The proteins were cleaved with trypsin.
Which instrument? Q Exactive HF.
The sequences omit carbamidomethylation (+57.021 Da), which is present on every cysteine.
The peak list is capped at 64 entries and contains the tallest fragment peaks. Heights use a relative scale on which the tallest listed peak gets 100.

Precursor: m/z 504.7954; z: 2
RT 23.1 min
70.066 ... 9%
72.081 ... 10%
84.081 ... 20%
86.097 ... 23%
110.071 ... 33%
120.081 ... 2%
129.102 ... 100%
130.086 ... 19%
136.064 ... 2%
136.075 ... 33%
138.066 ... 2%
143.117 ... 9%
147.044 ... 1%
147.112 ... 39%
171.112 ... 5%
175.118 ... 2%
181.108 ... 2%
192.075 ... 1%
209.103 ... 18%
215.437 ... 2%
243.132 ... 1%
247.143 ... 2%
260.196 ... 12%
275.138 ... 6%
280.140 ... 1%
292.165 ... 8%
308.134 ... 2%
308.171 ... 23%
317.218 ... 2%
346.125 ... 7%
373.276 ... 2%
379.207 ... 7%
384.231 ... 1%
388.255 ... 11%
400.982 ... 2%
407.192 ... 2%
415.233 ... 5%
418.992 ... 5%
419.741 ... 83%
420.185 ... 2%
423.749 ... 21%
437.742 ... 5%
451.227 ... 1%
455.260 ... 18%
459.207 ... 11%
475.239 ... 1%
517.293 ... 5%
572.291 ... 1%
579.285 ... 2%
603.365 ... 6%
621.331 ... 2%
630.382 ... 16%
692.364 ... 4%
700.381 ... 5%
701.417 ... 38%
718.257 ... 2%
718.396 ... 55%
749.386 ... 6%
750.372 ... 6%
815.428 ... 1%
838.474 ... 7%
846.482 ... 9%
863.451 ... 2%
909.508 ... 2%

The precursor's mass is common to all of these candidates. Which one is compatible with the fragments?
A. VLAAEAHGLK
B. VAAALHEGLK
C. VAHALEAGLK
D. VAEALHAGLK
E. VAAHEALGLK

C (VAHALEAGLK). Matched b and y fragment ions: 7 for A, 12 for B, 17 for C, 12 for D and 14 for E.

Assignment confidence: 99%
Assignments: imm(V) at 72.08 | imm(K-NH3) at 84.08 | imm(L/I) at 86.10 | imm(H) at 110.07 | y1-H2O at 129.10 | y1-NH3 at 130.09 | a2 at 143.12 | y1 at 147.11 | b2 at 171.11 | int AH-CO at 181.11 | int AH at 209.10 | int LE at 243.13 | y2 at 260.20 | int AHA at 280.14 | b3 at 308.17 | y3 at 317.22 | b4 at 379.21 | y4 at 388.26 | y8++ at 419.74 | int HALE at 451.23 | y9++ at 455.26 | y5 at 517.29 | b6 at 621.33 | y6 at 630.38 | b7 at 692.36 | y7 at 701.42 | b8 at 749.39 | y8 at 838.47 | y9 at 909.51
Probably co-isolated: YKDTELIK, 2+, precursor 505.28. Ions: b2 at 292.17 | y3 at 373.28 | b3 at 407.19 | y5 at 603.37 | y6 at 718.40 | b7 at 863.45